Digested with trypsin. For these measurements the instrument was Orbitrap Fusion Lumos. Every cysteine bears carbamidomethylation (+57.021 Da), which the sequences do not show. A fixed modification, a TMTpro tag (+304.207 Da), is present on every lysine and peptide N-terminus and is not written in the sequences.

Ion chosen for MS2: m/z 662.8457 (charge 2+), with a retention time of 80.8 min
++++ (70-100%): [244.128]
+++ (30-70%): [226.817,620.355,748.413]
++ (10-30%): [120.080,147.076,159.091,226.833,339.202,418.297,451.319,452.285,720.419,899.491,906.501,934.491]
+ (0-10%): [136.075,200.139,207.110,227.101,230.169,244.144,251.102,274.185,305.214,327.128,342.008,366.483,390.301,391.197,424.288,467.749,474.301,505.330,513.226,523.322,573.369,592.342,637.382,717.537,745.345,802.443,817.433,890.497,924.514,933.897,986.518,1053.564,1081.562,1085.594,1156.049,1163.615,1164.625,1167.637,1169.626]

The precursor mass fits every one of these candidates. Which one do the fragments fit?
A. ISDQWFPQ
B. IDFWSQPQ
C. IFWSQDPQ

A; ISDQWFPQ.

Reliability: 0.99
Peak labels: y1 at 147.076; y2 at 244.128; y3 at 391.197; b1 at 418.297; b2 at 505.330; b3 at 620.355; b4 at 748.413; b5 at 934.491; b6 at 1081.562; y2-NH3 at 227.101; a1 at 390.301; a4 at 720.419; a5 at 906.501; a6 at 1053.564; immonium F at 120.080; immonium W at 159.091; intact tag at 305.214